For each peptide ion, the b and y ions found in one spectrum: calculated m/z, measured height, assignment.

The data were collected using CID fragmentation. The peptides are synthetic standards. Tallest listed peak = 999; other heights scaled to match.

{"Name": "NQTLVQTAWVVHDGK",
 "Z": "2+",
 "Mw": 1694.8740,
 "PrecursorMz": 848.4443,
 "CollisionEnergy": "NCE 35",
 "peakList": [[243.109,36,"b(2)"],[319.161,107,"y(3)"],[344.156,89,"b(3)"],[420.722,18,"y(7)(2+)"],[456.220,339,"y(4)"],[457.241,161,"b(4)"],[555.289,392,"y(5)"],[556.309,285,"b(5)"],[570.793,71,"y(10)(2+)"],[654.357,339,"y(6)"],[676.870,107,"y(12)(2+)"],[684.367,161,"b(6)"],[689.367,54,"b(12)(2+)"],[727.394,357,"y(13)(2+)"],[746.881,54,"b(13)(2+)"],[775.392,89,"b(14)(2+)"],[785.415,250,"b(7)"],[791.423,161,"y(14)(2+)"],[840.436,999,"y(7)"],[856.452,54,"b(8)"],[911.473,268,"y(8)"],[1012.521,535,"y(9)"],[1042.532,143,"b(9)"],[1140.580,660,"y(10)"],[1141.600,571,"b(10)"],[1239.648,660,"y(11)"],[1240.668,606,"b(11)"],[1352.732,178,"y(12)"],[1377.727,143,"b(12)"],[1453.780,214,"y(13)"],[1492.754,214,"b(13)"],[1549.776,18,"b(14)"]]}

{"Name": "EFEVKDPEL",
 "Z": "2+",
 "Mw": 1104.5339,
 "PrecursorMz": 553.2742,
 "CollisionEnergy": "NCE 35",
 "peakList": [[277.118,30,"b(2)"],[350.697,30,"y(6)(2+)"],[358.197,60,"y(3)"],[406.161,40,"b(3)"],[415.219,20,"y(7)(2+)"],[423.206,80,"b(7)(2+)"],[473.224,240,"y(4)"],[487.727,999,"b(8)(2+)"],[488.753,240,"y(8)(2+)"],[505.229,40,"b(4)"],[601.319,380,"y(5)"],[633.324,30,"b(5)"],[700.388,100,"y(6)"],[748.351,10,"b(6)"],[829.430,80,"y(7)"],[845.404,40,"b(7)"],[974.447,60,"b(8)"]]}

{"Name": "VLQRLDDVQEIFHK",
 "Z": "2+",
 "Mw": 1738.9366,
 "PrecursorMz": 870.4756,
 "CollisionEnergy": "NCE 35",
 "peakList": [[284.172,67,"y(2)"],[431.240,146,"y(3)"],[470.267,11,"b(8)(2+)"],[497.319,45,"b(4)"],[534.296,34,"b(9)(2+)"],[544.324,123,"y(4)"],[598.817,123,"b(10)(2+)"],[610.404,45,"b(5)"],[655.359,101,"b(11)(2+)"],[673.367,56,"y(5)"],[700.370,22,"y(11)(2+)"],[725.430,483,"b(6)"],[728.893,22,"b(12)(2+)"],[764.399,34,"y(12)(2+)"],[797.423,528,"b(13)(2+)"],[801.425,56,"y(6)"],[820.941,34,"y(13)(2+)"],[840.457,999,"b(7)"],[900.494,528,"y(7)"],[939.526,135,"b(8)"],[1015.521,292,"y(8)"],[1067.584,123,"b(9)"],[1130.548,45,"y(9)"],[1196.627,382,"b(10)"],[1243.632,34,"y(10)"],[1309.711,494,"b(11)"],[1456.779,696,"b(12)"],[1593.838,34,"b(13)"]]}

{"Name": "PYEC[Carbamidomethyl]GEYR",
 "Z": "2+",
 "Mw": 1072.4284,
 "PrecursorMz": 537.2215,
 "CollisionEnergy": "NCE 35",
 "peakList": [[175.119,20,"y(1)"],[261.123,240,"b(2)"],[338.182,190,"y(2)"],[390.166,190,"b(3)"],[407.163,20,"y(6)(2+)"],[467.225,20,"y(3)"],[488.695,60,"y(7)(2+)"],[524.246,190,"y(4)"],[550.197,50,"b(4)"],[684.277,450,"y(5)"],[736.261,110,"b(6)"],[813.320,999,"y(6)"],[899.324,30,"b(7)"],[976.383,250,"y(7)"]]}

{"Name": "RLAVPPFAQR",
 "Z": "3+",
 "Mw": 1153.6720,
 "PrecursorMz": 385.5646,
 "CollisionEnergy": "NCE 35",
 "peakList": [[175.119,80,"y(1)"],[187.611,10,"y(3)(2+)"],[269.179,400,"b(5)(2+)"],[270.192,10,"b(2)"],[303.178,30,"y(2)"],[309.672,60,"y(5)(2+)"],[317.705,210,"b(6)(2+)"],[341.230,40,"b(3)"],[358.198,989,"y(6)(2+)"],[374.215,210,"y(3)"],[391.240,60,"b(7)(2+)"],[426.758,40,"b(8)(2+)"],[440.298,999,"b(4)"],[521.283,190,"y(4)"],[537.351,40,"b(5)"],[618.336,360,"y(5)"],[715.389,20,"y(6)"]]}

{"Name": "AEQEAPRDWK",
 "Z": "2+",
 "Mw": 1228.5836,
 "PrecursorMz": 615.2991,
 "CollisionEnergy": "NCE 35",
 "peakList": [[201.087,30,"b(2)"],[329.146,60,"b(3)"],[333.192,509,"y(2)"],[386.709,10,"y(6)(2+)"],[448.219,20,"y(3)"],[458.188,50,"b(4)"],[515.259,230,"y(8)(2+)"],[529.225,50,"b(5)"],[542.246,10,"b(9)(2+)"],[579.781,60,"y(9)(2+)"],[604.320,20,"y(4)"],[701.373,350,"y(5)"],[772.410,240,"y(6)"],[782.379,20,"b(7)"],[897.406,999,"b(8)"],[901.453,120,"y(7)"],[1029.511,50,"y(8)"],[1083.485,80,"b(9)"]]}

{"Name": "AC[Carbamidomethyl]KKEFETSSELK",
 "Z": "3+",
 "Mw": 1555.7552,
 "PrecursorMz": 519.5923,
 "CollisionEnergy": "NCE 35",
 "peakList": [[147.113,10,"y(1)"],[195.123,20,"y(3)(2+)"],[232.075,190,"b(2)"],[244.636,10,"b(4)(2+)"],[260.197,390,"y(2)"],[282.155,20,"y(5)(2+)"],[309.157,30,"b(5)(2+)"],[332.679,70,"y(6)(2+)"],[360.170,50,"b(3)"],[382.692,140,"b(6)(2+)"],[389.239,60,"y(3)"],[397.201,10,"y(7)(2+)"],[447.213,280,"b(7)(2+)"],[470.735,30,"y(8)(2+)"],[476.271,220,"y(4)"],[488.265,100,"b(4)"],[497.737,230,"b(8)(2+)"],[535.256,20,"y(9)(2+)"],[541.253,90,"b(9)(2+)"],[563.304,410,"y(5)"],[584.769,50,"b(10)(2+)"],[599.304,270,"y(10)(2+)"],[617.308,120,"b(5)"],[649.290,809,"b(11)(2+)"],[663.351,999,"y(11)(2+)"],[664.351,889,"y(6)"],[705.832,509,"b(12)(2+)"],[743.366,120,"y(12)(2+)"],[764.376,120,"b(6)"],[793.394,170,"y(7)"],[893.419,110,"b(7)"],[940.462,50,"y(8)"],[994.466,30,"b(8)"],[1069.505,30,"y(9)"],[1081.498,20,"b(9)"],[1197.600,20,"y(10)"]]}